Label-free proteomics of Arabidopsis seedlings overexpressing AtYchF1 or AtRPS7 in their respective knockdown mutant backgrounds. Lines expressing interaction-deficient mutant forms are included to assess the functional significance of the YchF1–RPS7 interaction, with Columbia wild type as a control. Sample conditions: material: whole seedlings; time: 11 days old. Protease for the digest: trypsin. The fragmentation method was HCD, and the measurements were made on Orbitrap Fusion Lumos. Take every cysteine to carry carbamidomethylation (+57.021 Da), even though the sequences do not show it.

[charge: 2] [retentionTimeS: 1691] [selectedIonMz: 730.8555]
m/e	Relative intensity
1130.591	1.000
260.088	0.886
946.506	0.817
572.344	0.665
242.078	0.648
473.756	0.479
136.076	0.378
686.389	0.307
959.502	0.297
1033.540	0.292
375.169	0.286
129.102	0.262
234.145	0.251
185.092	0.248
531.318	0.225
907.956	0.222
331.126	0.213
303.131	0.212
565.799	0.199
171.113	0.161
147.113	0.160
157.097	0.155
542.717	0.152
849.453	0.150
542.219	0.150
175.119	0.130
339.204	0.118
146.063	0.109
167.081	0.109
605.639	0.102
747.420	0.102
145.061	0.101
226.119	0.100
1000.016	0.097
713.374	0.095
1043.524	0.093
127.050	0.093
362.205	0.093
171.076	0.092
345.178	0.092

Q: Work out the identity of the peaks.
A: 147.11 (y1); 234.15 (y2); 362.21 (y3); 572.34 (y5); 686.39 (y6); 849.45 (y7); 946.51 (y8); 473.76 (y8++); 1033.54 (y9); 1130.59 (y10); 565.80 (y10++); 145.06 (b2); 260.09 (b3); 331.13 (b4); 129.10 (y1-H2O); 345.18 (y3-NH3); 127.05 (b2-H2O); 242.08 (b3-H2O); 303.13 (a4); 157.10 (PS-CO internal); 167.08 (PS-H2O internal); 185.09 (PS internal); 339.20 (PLQ internal); 375.17 (PYN internal); 136.08 (immonium Y)

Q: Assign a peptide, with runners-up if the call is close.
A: GSDAPSPYNPLQSK (confidence 0.99)

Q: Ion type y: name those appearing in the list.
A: y1, y2, y3, y5, y6, y7, y8, y9 and y10.

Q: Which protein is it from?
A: Photosystem I reaction center subunit VI-1, chloroplastic (PSAH1, Q9SUI7), residues 75 to 88; number of other genes with the same peptide: 2.

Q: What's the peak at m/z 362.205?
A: m/z 362.205 represents y3, namely the last 3 residues (QSK), charge 1+.